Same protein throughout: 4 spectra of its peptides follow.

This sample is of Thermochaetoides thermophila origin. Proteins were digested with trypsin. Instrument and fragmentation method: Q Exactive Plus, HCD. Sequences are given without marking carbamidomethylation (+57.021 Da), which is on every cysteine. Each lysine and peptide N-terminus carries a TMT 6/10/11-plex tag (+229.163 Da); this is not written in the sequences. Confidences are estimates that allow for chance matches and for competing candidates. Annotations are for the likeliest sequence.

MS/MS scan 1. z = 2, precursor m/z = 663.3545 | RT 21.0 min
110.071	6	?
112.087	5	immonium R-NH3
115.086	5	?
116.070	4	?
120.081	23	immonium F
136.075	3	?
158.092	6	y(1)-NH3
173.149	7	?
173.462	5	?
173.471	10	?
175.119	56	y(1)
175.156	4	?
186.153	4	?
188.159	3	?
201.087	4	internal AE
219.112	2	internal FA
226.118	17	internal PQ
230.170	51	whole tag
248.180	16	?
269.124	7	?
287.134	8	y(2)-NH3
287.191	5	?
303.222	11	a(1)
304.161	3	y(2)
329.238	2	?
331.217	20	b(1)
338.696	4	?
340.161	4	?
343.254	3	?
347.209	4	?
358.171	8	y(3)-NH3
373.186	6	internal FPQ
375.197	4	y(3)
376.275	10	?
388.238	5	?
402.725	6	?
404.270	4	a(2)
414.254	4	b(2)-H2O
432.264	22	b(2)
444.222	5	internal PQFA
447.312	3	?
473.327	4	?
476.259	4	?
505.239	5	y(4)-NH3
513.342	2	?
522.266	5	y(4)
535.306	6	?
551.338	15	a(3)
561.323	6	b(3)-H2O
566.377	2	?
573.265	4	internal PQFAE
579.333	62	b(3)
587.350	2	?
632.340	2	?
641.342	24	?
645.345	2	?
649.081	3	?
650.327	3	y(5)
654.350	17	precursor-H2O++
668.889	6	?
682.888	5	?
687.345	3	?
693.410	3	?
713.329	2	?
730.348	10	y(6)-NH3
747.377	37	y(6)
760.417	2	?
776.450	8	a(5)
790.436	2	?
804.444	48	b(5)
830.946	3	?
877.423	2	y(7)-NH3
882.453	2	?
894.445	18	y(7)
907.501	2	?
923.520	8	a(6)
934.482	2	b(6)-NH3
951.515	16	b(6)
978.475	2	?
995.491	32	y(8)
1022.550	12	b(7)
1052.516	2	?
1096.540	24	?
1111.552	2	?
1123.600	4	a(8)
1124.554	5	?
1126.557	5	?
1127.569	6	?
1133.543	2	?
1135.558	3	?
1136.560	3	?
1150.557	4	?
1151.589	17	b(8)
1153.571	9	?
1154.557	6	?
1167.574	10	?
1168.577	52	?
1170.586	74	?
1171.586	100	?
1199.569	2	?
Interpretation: TTFPQFAER (99%)

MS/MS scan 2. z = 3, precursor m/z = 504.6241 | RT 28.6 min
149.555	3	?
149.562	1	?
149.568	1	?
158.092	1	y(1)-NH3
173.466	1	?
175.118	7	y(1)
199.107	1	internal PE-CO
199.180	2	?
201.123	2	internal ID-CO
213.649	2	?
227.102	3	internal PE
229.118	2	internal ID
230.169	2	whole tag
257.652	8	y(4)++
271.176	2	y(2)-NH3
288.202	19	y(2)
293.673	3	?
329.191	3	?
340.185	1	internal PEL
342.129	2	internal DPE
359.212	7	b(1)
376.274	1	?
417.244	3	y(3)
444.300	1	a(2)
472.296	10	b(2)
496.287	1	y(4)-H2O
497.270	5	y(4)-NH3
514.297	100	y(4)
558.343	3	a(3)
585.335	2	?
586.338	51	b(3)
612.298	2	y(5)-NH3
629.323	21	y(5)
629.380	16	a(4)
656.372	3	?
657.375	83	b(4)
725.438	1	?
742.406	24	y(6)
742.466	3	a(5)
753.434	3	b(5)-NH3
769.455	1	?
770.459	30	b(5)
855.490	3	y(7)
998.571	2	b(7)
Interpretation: ELNALIDPELR (99%)

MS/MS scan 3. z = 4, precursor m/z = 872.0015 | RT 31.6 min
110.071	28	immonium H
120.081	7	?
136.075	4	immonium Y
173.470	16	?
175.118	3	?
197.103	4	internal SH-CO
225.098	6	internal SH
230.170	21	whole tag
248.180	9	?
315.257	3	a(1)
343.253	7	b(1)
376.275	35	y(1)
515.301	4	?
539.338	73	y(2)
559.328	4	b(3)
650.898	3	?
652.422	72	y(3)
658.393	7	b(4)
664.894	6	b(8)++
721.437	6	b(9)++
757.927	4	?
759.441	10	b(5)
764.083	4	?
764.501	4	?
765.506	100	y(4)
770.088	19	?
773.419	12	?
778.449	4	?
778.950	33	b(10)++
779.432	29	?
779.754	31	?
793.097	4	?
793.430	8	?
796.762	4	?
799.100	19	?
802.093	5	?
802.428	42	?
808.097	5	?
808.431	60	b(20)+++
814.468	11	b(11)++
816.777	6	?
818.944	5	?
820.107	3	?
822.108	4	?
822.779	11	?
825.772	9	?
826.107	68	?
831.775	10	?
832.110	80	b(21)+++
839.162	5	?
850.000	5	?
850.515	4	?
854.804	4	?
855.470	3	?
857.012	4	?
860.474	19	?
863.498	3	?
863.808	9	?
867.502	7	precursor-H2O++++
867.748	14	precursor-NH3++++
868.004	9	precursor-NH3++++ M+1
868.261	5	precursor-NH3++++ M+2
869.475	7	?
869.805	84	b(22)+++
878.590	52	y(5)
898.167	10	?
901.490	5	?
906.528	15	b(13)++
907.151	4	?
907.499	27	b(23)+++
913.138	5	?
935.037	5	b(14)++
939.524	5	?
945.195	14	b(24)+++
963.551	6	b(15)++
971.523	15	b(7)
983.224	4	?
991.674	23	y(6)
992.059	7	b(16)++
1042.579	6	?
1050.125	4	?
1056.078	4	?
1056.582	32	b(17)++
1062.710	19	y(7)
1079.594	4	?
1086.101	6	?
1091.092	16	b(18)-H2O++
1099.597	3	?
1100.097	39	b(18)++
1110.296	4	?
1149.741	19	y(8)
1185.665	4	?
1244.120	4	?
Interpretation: ISEVTPDKIDALAGGGESHSALILLYK (99%)

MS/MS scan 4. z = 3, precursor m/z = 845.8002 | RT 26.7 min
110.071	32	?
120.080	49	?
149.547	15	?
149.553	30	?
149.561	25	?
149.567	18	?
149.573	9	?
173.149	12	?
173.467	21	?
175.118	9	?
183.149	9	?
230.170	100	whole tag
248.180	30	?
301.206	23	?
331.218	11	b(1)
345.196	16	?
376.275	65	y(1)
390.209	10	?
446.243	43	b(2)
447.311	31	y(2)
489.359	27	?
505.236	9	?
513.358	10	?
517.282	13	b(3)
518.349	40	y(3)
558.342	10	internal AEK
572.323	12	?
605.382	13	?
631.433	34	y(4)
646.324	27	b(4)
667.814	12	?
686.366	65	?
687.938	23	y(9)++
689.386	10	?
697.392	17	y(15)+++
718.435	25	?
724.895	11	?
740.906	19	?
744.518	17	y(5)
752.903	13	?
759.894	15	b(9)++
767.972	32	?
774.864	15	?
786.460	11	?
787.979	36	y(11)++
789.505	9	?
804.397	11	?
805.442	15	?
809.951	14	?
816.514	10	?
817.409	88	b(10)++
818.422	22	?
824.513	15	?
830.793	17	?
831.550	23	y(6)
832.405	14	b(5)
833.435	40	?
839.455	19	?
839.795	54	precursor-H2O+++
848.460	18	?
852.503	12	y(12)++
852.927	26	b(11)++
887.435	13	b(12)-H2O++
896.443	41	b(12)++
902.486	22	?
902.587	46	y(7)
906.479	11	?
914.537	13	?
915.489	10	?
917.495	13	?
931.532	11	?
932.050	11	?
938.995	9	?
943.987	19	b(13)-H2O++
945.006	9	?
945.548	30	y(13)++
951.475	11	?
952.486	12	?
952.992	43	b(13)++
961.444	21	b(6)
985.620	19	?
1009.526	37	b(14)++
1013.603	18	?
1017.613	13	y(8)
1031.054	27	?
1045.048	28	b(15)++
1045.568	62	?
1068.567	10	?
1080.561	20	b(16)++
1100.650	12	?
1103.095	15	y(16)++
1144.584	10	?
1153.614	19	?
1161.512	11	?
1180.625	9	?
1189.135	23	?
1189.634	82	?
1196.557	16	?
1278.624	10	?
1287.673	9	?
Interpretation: TDAEWEAEKDASLLAAK (99%)
Probable co-eluting peptide: LCYGLDMNHVDPVAITQK (3+), giving y(3) 605.382, y(5) 789.505, b(6) 951.475, y(7) 985.620, y(8) 1100.650, b(8) 1196.557

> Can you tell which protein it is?
Ubiquitin carboxyl-terminal hydrolase (CTHT_0011600, G0S0X7, Chaetomium thermophilum).

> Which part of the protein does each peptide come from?
TTFPQFAER (182-190), TDAEWEAEKDASLLAAK (423-439), ELNALIDPELR (441-451), ISEVTPDKIDALAGGGESHSALILLYK (512-538).

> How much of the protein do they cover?
In residues: 64 of 549, or 12%.